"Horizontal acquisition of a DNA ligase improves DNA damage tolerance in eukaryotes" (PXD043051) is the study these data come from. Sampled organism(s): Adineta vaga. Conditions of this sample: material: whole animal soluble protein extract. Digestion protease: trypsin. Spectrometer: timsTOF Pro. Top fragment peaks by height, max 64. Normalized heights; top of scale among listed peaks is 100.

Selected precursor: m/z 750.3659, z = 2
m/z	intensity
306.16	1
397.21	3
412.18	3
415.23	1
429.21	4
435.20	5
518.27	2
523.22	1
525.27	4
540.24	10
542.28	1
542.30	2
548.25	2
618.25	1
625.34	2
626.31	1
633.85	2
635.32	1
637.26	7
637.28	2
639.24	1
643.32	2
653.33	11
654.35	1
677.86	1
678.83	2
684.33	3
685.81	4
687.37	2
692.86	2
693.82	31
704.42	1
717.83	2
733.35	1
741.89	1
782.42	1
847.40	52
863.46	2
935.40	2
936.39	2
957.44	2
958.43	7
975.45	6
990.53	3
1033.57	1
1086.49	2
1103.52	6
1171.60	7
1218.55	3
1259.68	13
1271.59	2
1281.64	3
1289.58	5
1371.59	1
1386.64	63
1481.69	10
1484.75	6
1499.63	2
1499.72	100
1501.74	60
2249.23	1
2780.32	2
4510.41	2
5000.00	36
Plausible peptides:
#1 IPADQQPISDEMR, 99%
Theoretical neutral mass: 1498.7086 Da
Backbone bonds with an ion: 9 of 12
Protein match: Uncharacterized protein (XAT740_LOCUS49053, A0A816BLY8)
Ions assigned: {"prec": 1499.72, "y12": 1386.64, "y7": 847.40, "y12 2+": 693.82, "b6": 653.33, "PADQQ internal": 540.24, "y8-NH3": 958.43, "y5": 637.26, "y8": 975.45, "y9": 1103.52, "y11": 1289.58, "y3": 435.20, "y10": 1218.55, "PADQ internal": 412.18, "b4": 397.21, "b8": 863.46, "y8-H2O": 957.44, "a6": 625.34, "y9-NH3": 1086.49, "y2": 306.16, "b7-NH3": 733.35, "b6-H2O": 635.32}